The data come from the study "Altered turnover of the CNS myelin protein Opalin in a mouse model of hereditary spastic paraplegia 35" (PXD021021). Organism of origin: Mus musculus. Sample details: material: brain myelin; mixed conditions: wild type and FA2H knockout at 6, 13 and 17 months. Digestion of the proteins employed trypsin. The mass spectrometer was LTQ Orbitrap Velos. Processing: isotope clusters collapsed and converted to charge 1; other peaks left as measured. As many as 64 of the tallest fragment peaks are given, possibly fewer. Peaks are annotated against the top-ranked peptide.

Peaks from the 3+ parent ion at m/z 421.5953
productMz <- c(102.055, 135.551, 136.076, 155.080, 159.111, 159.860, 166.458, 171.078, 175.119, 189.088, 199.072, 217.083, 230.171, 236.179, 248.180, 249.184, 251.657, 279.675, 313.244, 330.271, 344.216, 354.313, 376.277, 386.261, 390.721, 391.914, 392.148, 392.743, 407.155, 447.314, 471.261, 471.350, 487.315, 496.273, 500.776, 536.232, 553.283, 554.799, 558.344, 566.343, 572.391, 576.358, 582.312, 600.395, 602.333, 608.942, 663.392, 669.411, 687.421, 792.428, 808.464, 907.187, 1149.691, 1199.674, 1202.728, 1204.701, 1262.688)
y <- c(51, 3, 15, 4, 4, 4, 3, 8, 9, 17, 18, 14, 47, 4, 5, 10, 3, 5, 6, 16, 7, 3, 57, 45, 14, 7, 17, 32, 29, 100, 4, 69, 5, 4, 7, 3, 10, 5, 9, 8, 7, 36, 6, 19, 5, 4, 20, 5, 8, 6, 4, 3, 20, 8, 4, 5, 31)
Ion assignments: 376.277 = y1, 447.314 = y2, 576.358 = y3, 663.392 = y4, 792.428 = y5, 1149.691 = y6, 471.350 = b2, 236.179 = b2(2+), 600.395 = b3, 687.421 = b4, 344.216 = b4(2+), 558.344 = y3-H2O, 279.675 = y3-H2O(2+), 566.343 = y6-H2O(2+), 669.411 = b4-H2O, 572.391 = a3, 189.088 = internal ES-CO, 199.072 = internal ES-H2O, 217.083 = internal ES, 102.055 = imm(E), 230.171 = cleaved tag
Interpretation: LK(+229.16)ESEAK(+229.16)
Chance of being right: 99%
Calculated monoisotopic mass: 1261.7647 Da; Precursor error: -0.5 ppm; Matched intensity: 60%; Cleavages seen: 6 of 6; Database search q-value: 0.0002; Observed mass: 1261.764 Da